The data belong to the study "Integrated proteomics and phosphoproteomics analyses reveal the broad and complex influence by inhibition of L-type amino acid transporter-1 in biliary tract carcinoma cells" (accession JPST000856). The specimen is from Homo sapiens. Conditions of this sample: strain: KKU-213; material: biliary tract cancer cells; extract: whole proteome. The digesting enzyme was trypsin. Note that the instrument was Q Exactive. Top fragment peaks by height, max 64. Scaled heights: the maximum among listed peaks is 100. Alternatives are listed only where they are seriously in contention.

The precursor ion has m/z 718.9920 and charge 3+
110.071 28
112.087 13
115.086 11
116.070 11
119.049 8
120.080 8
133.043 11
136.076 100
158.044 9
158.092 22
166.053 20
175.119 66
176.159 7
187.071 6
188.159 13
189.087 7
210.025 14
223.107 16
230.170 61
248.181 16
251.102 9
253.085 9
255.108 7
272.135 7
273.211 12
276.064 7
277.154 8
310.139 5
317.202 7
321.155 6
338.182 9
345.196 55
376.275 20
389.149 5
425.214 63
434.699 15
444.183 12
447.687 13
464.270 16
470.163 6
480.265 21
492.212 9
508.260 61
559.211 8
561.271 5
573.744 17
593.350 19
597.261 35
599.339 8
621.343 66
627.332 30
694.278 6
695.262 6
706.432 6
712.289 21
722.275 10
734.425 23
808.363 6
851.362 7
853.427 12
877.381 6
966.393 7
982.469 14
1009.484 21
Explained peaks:
* 136.076 = imm. Y
* 621.343 = b3
* 175.119 = y1
* 425.214 = y3
* 230.170 = tag ion
* 508.260 = b2
* 345.196 = b1
* 597.261 = y5
* 734.425 = b4
* 158.092 = y1-NH3
* 1009.484 = b6
* 480.265 = a2
* 712.289 = y6
* 593.350 = a3
* 573.744 = y9++
* 223.107 = internal SY-CO
* 434.699 = y7++
* 112.087 = imm. R-NH3
* 444.183 = internal N[Deamidated]RDG
* 133.043 = imm. C(cam)
* 492.212 = y8++
* 338.182 = y2
* 251.102 = internal SY
* 277.154 = internal YL
* 272.135 = internal N[Deamidated]R
* 851.362 = y7-NH3
* 276.064 = internal C[Carbamidomethyl]D
* 317.202 = a1
* 966.393 = y8-NH3
* 321.155 = y2-NH3
* 706.432 = a4
* 695.262 = y6-NH3
* 808.363 = b11++
* 694.278 = y6-H2O
* 389.149 = internal LC[Carbamidomethyl]D
Assignment: [TMT6plex]-DYLLC[Carbamidomethyl]DYN[Deamidated]RDGDSYR
Probability: 0.99
Molecular formula: C89[13C]4H136N23[15N]O33S | Backbone bonds with an ion: 13 of 14 | Protein: F-actin-capping protein subunit beta (CAPZB, P47756) | Stretches of unproven order: C5-D6